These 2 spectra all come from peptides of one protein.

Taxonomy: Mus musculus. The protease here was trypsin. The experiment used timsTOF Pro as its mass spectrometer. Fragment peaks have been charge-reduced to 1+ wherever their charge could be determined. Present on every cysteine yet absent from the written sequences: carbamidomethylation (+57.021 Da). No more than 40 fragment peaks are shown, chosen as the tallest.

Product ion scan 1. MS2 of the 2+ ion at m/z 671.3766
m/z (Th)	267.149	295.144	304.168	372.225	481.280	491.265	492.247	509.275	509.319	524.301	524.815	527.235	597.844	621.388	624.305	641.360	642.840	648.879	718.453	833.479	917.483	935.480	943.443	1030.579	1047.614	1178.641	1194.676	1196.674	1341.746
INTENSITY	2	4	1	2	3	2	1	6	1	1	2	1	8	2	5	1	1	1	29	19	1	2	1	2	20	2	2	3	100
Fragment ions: 621.388 is y5; 718.453 is y6 +P; 833.479 is y7 +D; 1047.614 is y8 +K[+86.0368]; 524.301 is y8^2; 1194.676 is y9 +F; 597.844 is y9^2; 295.144 is b2 +FF; 509.275 is b3 +K[+86.0368]; 624.305 is b4 +D; 935.480 is b7 +PLT; 1030.579 is y8-NH3; 491.265 is b3-H2O; 492.247 is b3-NH3; 917.483 is b7-H2O; 267.149 is a2; 481.280 is a3; 1341.746 is prec
Best match: FFK[+86.0368]DPLTFLK
Confidence: 0.90
Not ruled out: none

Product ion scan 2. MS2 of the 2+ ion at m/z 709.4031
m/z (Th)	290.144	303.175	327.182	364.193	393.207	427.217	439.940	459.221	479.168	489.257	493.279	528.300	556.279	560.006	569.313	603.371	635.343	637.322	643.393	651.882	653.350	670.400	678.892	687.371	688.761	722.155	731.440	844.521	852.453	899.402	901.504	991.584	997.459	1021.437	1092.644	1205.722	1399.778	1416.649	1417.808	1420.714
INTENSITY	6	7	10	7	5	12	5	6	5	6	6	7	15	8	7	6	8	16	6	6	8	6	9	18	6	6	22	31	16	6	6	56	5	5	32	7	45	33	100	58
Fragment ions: 303.175 is y2 +QR; 731.440 is y5 +K[+86.0368]TL; 844.521 is y6 +L; 991.584 is y7 +F; 1092.644 is y8 +T; 1205.722 is y9 +L; 603.371 is y9^2; 651.882 is y10^2 +P; 427.217 is b4; 687.371 is b6 +FL; 901.504 is b7 +K[+86.0368]; 556.279 is b5-H2O; 1417.808 is prec
Best match: DPLTFLK[+86.0368]TLQR
Confidence: 0.90
Not ruled out: none

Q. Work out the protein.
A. Cytochrome P450 7B1 (Cyp7b1, Q60991).

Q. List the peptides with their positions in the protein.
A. FFKDPLTFLK (60-69), DPLTFLKTLQR (63-73).

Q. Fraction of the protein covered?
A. The coverage comes to 14 of 507 residues, or 3%.